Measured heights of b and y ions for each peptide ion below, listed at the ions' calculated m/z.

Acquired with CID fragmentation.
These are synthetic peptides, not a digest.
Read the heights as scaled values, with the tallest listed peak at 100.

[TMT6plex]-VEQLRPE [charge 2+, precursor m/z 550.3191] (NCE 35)
<pre>
m=245.113 i=2 = y2
m=329.239 i=16 = b1
m=386.203 i=1 = y6++
m=401.214 i=16 = y3
m=458.281 i=38 = b2
m=476.793 i=2 = b6++
m=514.298 i=10 = y4
m=586.340 i=50 = b3
m=642.357 i=33 = y5
m=699.424 i=100 = b4
m=771.400 i=32 = y6
</pre>

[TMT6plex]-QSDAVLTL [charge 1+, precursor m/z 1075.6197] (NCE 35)
<pre>
m=358.229 i=5 = b1
m=445.261 i=4 = b2
m=560.288 i=58 = b3
m=631.325 i=44 = b4
m=730.393 i=89 = b5
m=843.477 i=100 = b6
m=944.525 i=52 = b7
</pre>

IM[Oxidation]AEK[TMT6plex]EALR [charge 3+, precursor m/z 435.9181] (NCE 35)
<pre>
m=175.119 i=5 = y1
m=180.124 i=25 = y3++
m=261.127 i=5 = b2
m=288.203 i=2 = y2
m=332.164 i=3 = b3
m=359.240 i=8 = y3
m=409.736 i=4 = b5++
m=423.274 i=12 = y5++
m=461.206 i=2 = b4
m=474.257 i=10 = b6++
m=487.795 i=15 = y6++
m=488.283 i=9 = y4
m=509.776 i=2 = b7++
m=523.314 i=100 = y7++
m=566.318 i=5 = b8++
m=596.831 i=33 = y8++
</pre>

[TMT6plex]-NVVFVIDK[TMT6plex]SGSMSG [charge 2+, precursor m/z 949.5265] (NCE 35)
<pre>
m=344.213 i=36 = b1
m=443.282 i=54 = b2
m=525.197 i=3 = y6
m=542.350 i=62 = b3
m=678.855 i=4 = y11++
m=687.431 i=33 = b8++
m=689.418 i=62 = b4
m=728.389 i=2 = y12++
m=730.948 i=31 = b9++
m=759.458 i=18 = b10++
m=777.924 i=3 = y13++
m=788.487 i=58 = b5
m=802.974 i=9 = b11++
m=882.455 i=100 = y7
m=901.571 i=23 = b6
m=912.010 i=2 = b13++
m=997.482 i=31 = y8
m=1016.598 i=66 = b7
m=1110.566 i=34 = y9
m=1209.635 i=20 = y10
m=1356.703 i=26 = y11
m=1373.856 i=2 = b8
m=1455.771 i=11 = y12
m=1554.840 i=2 = y13
</pre>

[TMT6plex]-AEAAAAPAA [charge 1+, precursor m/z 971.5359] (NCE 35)
<pre>
m=430.250 i=3 = b2
m=501.287 i=4 = b3
m=572.324 i=11 = b4
m=643.361 i=33 = b5
m=714.398 i=100 = b6
m=811.451 i=2 = b7
m=882.488 i=10 = b8
</pre>

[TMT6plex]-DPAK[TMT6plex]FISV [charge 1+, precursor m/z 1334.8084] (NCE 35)
<pre>
m=822.529 i=3 = y5
m=870.545 i=10 = b4
m=990.619 i=100 = y7
m=1017.613 i=17 = b5
m=1130.697 i=24 = b6
m=1217.729 i=9 = b7
</pre>

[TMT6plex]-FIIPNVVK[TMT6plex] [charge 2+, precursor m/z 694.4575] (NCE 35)
<pre>
m=376.276 i=18 = y1
m=377.239 i=25 = b1
m=475.344 i=11 = y2
m=490.323 i=53 = b2
m=574.413 i=4 = y3
m=603.407 i=77 = b3
m=785.508 i=100 = y5
m=814.502 i=3 = b5
m=898.592 i=24 = y6
m=913.571 i=7 = b6
m=1011.676 i=15 = y7
m=1012.639 i=14 = b7
</pre>

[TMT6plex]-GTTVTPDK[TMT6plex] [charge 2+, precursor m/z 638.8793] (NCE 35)
<pre>
m=287.192 i=5 = b1
m=345.205 i=3 = y4++
m=376.276 i=100 = y1
m=388.239 i=7 = b2
m=445.263 i=4 = y6++
m=489.287 i=17 = b3
m=491.303 i=4 = y2
m=495.787 i=2 = y7++
m=588.355 i=85 = y3
m=689.403 i=67 = y4
m=788.472 i=10 = y5
m=889.519 i=12 = y6
m=901.483 i=97 = b7
m=990.567 i=4 = y7
</pre>